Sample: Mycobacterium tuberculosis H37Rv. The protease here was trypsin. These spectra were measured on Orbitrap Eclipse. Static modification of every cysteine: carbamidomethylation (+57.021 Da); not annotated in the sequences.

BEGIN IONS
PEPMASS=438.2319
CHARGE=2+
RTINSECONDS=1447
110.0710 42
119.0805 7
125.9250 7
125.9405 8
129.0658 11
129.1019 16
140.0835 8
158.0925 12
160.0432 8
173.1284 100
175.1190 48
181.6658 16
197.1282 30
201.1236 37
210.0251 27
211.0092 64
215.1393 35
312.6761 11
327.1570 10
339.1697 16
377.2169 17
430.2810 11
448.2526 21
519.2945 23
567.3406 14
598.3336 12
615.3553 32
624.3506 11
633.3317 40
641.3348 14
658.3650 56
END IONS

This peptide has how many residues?
Its length is 8 residues.

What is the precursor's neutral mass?
874.449 Da, obtained as 2 × (m/z − 1.00728).

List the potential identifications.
{"EINAATTR": 0.99}

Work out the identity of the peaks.
y1 (175.1190), y3 (377.2169), y4 (448.2526), y5 (519.2945), y6 (633.3317), y1-NH3 (158.0925), b3-H2O (339.1697), a2 (215.1393)

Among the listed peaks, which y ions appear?
y1, y3, y4, y5 and y6.

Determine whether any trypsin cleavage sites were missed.
None were missed.